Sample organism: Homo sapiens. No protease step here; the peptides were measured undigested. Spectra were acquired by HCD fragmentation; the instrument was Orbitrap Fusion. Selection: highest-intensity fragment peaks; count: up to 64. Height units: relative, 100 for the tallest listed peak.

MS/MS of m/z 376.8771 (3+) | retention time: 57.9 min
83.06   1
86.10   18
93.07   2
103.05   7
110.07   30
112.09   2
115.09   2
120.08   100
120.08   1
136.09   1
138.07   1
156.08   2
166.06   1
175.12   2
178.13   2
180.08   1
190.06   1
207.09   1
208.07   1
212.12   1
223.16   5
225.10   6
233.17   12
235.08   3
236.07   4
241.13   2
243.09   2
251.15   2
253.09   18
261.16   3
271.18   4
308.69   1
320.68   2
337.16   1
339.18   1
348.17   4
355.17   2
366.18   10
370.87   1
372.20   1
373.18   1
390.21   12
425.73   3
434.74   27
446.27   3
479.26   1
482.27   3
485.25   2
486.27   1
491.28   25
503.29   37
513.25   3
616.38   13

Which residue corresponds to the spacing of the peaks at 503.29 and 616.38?
They sit 113.09 apart, and that matches leucine or isoleucine (L/I) (residue mass 113.08).

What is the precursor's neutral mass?
Using (m/z − 1.00728) × 3, the mass is 1127.609 Da.

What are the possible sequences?
FLDHIGGTRL (99%)

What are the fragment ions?
m/z 120.08: immonium F
m/z 503.29: y5
m/z 110.07: immonium H
m/z 434.74: y8(2+)
m/z 491.28: y9(2+)
m/z 86.10: immonium L/I
m/z 253.09: int. DH
m/z 616.38: y6
m/z 233.17: a2
m/z 366.18: int. LDH
m/z 225.10: int. DH-28
m/z 223.16: int. HI-28
m/z 271.18: y2-17
m/z 425.73: y8-18(2+)
m/z 513.25: b4
m/z 446.27: y4
m/z 482.27: y9-18(2+)
m/z 261.16: b2
m/z 251.15: int. HI
m/z 112.09: immonium R-17
m/z 485.25: a4
m/z 308.69: y6(2+)
m/z 486.27: y5-17
m/z 479.26: int. LDHI
m/z 372.20: int. GGTR
m/z 370.87: prec-18(3+)

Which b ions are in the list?
b2 and b4.